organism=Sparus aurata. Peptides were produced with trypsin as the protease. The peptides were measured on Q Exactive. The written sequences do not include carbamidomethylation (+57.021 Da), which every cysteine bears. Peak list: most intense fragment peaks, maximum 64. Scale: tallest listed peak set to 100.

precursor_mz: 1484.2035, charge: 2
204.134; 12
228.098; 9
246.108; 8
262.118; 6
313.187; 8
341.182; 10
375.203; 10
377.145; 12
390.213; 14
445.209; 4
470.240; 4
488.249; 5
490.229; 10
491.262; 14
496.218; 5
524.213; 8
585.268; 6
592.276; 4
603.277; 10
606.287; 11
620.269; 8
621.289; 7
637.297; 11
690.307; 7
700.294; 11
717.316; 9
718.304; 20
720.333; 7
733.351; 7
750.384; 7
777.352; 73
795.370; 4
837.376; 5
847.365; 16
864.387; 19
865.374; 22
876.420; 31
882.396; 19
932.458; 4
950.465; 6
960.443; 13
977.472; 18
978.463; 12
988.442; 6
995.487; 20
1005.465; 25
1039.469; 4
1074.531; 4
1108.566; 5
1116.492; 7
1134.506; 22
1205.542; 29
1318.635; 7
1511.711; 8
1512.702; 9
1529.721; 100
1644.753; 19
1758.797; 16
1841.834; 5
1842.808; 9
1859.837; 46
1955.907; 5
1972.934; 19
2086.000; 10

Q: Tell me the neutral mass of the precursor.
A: 2966.392 Da, calculated as (m/z − 1.00728) × 2.

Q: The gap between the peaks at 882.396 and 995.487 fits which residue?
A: Here the gap is 113.091, a match for leucine or isoleucine (L/I) with its residue mass of 113.084.

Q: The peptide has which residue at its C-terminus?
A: The residue is lysine (K).

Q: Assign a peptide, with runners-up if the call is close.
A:
  SGTIFDNFLITNDPNLAEEVGNDTWGK (99%)

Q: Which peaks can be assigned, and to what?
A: y2+ 204.134, b3-H2O+ 228.098, b3+ 246.108, internal NF 262.118, b4-H2O+ 341.182, internal NFL 375.203, internal FDN 377.145, y3+ 390.213, b5-H2O+ 488.249, internal IFDN 490.229, y4+ 491.262, internal FDNF 524.213, b6-H2O+ 603.277, y5+ 606.287, b6+ 621.289, b7-H2O+ 717.316, b7-NH3+ 718.304, y6+ 720.333, y7+ 777.352, b8-H2O+ 864.387, b8-NH3+ 865.374, y8+ 876.420, b8+ 882.396, b9-H2O+ 977.472, b9-NH3+ 978.463, y9-NH3+ 988.442, b9+ 995.487, y9+ 1005.465, b10+ 1108.566, y10-H2O+ 1116.492, y10+ 1134.506, y11+ 1205.542, y12+ 1318.635, y14-H2O+ 1511.711, y14-NH3+ 1512.702, y14+ 1529.721, y15+ 1644.753, y16+ 1758.797, y17-H2O+ 1841.834, y17-NH3+ 1842.808, y17+ 1859.837, y18-NH3+ 1955.907, y18+ 1972.934, y19+ 2086.000

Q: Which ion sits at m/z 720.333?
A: Peak m/z 720.333 -> y6+: the last 6 residues (NDTWGK), charge 1+.

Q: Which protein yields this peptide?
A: Calreticulin (CALR, A0A671VE88), residues 324 to 350.

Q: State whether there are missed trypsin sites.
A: There are none.